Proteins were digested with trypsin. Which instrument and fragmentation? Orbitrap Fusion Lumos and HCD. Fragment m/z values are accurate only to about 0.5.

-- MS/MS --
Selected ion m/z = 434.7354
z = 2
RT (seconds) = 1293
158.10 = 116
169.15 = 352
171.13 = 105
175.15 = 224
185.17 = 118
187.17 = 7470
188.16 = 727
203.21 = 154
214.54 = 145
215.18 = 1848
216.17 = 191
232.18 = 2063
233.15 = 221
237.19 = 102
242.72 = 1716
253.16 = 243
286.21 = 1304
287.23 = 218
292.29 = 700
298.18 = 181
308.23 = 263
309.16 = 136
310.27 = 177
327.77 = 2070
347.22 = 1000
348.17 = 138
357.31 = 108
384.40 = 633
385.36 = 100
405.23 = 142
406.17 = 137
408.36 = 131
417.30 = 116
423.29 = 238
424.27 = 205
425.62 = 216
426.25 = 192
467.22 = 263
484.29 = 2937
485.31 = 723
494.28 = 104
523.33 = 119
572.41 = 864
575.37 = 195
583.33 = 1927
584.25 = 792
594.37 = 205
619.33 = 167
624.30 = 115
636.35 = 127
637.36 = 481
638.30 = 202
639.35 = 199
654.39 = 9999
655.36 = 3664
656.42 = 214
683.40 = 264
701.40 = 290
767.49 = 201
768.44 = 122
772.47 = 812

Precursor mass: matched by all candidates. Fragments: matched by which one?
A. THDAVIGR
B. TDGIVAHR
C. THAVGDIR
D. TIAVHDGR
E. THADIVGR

It is D, TIAVHDGR. Match counts for b and y ions: 7 for A, 5 for B, 6 for C, 15 for D and 8 for E.

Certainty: 99%
Peak identities:
ion	m/z
y1	175.15
a2	187.17
b2	215.18
y2	232.18
y4++	242.72
b3	286.21
y5++	292.29
y6++	327.77
y3	347.22
y7++	384.40
y4-NH3	467.22
y4	484.29
y4 isotope	485.31
y5	583.33
y5 isotope	584.25
y6	654.39
y6 isotope	655.36
y7	767.49
y7 isotope	768.44